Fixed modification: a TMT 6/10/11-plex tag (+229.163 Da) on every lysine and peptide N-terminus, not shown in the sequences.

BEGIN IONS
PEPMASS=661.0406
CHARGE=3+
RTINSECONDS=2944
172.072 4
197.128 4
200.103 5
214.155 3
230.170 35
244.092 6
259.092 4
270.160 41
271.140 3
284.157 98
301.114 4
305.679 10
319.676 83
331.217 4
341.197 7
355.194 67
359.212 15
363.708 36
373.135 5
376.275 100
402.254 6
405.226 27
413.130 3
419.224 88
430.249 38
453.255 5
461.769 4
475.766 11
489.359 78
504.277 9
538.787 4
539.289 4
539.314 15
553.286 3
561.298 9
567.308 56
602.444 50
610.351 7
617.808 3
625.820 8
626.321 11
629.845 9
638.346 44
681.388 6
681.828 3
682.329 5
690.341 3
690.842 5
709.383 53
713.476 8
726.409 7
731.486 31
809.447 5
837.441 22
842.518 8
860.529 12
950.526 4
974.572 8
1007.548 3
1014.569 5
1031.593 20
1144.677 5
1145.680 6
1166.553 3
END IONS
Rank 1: EAHAAQLGNEELIK, 0.99
Modifications: only the fixed ones | Monoisotopic mass: 1980.1046 Da | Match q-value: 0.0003 | Protein match: Proteasome assembly chaperone 2 (Dmel\CG12321, Q9VEC2) | Protein's organism: Drosophila melanogaster | Order not shown by the fragments: none
Fragment matches: 172.072 [internal-GN] | 200.103 [internal-AQ] | 230.170 [whole tag] | 244.092 [internal-NE] | 259.092 [internal-EE] | 271.140 [internal-AAQ] | 284.157 [b3(2+)] | 301.114 [internal-GNE] | 319.676 [b4(2+)] | 331.217 [a1] | 355.194 [b5(2+)] | 359.212 [b1] | 373.135 [internal-NEE] | 376.275 [y1] | 402.254 [a2] | 419.224 [b6(2+)] | 430.249 [b2] | 475.766 [b7(2+)] | 489.359 [y2] | 504.277 [b8(2+)] | 539.314 [a3] | 561.298 [b9(2+)] | 567.308 [b3] | 602.444 [y3] | 610.351 [a4] | 625.820 [b10(2+)] | 626.321 [b10(2+) M+1] | 638.346 [b4] | 681.388 [a5] | 681.828 [b11-17(2+)] | 682.329 [b11-17(2+) M+1] | 690.341 [b11(2+)] | 690.842 [b11(2+) M+1] | 709.383 [b5] | 713.476 [y4-18] | 731.486 [y4] | 809.447 [a6] | 837.441 [b6] | 842.518 [y5-18] | 860.529 [y5] | 950.526 [b7] | 974.572 [y6] | 1007.548 [b8] | 1014.569 [y7-17] | 1031.593 [y7] | 1144.677 [y8] | 1145.680 [y8 M+1]

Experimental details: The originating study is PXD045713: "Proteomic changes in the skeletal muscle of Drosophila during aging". The sample was taken from Drosophila melanogaster. Conditions of this sample: run type: fraction series; strain: w1118; material: thorax (skeletal muscle), male; mixed conditions: age 1 week and 8 weeks; fraction: 4. The proteins underwent trypsin digestion. Run on Orbitrap Fusion, fragmented with HCD.